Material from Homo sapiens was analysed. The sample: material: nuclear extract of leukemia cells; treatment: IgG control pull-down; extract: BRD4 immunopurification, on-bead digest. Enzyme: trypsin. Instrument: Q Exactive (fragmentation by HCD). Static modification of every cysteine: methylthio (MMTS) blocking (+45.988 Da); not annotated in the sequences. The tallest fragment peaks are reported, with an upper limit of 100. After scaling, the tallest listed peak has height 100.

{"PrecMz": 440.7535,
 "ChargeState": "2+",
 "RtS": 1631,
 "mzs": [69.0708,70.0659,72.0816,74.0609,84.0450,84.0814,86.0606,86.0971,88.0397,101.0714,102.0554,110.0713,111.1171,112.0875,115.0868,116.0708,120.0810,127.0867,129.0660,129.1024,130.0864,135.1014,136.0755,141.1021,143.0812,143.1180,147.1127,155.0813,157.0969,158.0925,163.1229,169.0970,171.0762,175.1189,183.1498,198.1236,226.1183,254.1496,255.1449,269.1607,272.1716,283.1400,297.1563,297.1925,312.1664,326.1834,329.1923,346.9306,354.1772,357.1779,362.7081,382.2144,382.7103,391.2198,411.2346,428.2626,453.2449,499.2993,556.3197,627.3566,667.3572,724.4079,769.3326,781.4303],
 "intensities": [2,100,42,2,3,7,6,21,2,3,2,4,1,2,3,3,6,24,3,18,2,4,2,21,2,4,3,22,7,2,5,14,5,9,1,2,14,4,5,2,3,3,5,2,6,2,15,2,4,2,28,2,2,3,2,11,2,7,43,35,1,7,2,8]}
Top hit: VGPAGAVGPR
Confidence: 99%
Modified residues: none | Formula: C38H65N13O11 | Theoretical neutral mass: 879.4926 Da | Mass error: -0.2 ppm | Matched intensity: 81% | Backbone bonds with an ion: 9 of 9 | Protein: Collagen alpha-2(I) chain (COL1A2, P08123) | Residues: 987-996 | Neutral mass: 879.492 Da | Order not shown by the fragments: none
Fragment annotation: 70.0659 imm(P), 72.0816 imm(V), 101.0714 internal AG-CO, 112.0875 imm(R-NH3), 127.0867 internal GP-CO, 129.0660 internal AG, 129.1024 a2+, 141.1021 internal PA-CO, 155.0813 internal GP, 157.0969 b2+, 158.0925 y1-NH3+, 169.0970 internal PA, 175.1189 y1+, 226.1183 internal GPA, 254.1496 b3+, 255.1449 y2-NH3+, 272.1716 y2+, 283.1400 internal GPAG, 297.1563 internal PAGA, 312.1664 y3-NH3+, 329.1923 y3+, 362.7081 y8++, 391.2198 y9++, 411.2346 y4-NH3+, 428.2626 y4+, 453.2449 b6+, 499.2993 y5+, 556.3197 y6+, 627.3566 y7+, 724.4079 y8+, 781.4303 y9+